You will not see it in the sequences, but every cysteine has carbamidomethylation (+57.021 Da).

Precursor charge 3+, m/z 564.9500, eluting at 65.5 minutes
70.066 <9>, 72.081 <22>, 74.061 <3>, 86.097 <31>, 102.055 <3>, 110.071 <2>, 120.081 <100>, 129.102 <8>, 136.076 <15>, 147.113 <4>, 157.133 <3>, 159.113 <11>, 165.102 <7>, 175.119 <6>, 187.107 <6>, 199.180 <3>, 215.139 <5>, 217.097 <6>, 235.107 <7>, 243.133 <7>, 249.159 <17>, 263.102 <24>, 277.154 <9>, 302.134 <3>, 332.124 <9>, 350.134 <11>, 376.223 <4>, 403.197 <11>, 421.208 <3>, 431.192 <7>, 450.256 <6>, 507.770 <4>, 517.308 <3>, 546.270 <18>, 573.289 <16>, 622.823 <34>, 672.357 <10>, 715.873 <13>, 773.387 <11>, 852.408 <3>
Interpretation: FDSVVMDRPEGVSVR (99%)
Mods: none; Molecular formula: C72H117N21O24S; Precursor mass error: -1.1 ppm; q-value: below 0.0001; Protein match: Glucose-6-phosphate 1-epimerase (CNAG_07559, J9VQU0); Residues: 91-105; Order taken from the database: R8-E10, G11-V14
Labelled peaks:
  70.066 imm P
  72.081 imm V
  102.055 imm E
  120.081 imm F
  159.113 int(SV-28)
  175.119 y1
  187.107 int(SV)
  235.107 a2
  263.102 b2
  302.134 int(DSV)
  332.124 b3-18
  350.134 b3
  431.192 b4-18
  450.256 y8^2+
  507.770 y9^2+
  517.308 y5
  573.289 y10^2+
  622.823 y11^2+
  672.357 y12^2+
  715.873 y13^2+
  773.387 y14^2+

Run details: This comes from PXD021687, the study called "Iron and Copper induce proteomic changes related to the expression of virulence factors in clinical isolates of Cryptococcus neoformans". Species: Cryptococcus neoformans VNI. Conditions of this sample: strain: clinical isolate 2807 (VNI); material: cytoplasmic protein extract of yeast cells; medium: minimal medium. The peptides come from proteins digested with trypsin. Data acquired on Q Exactive HF.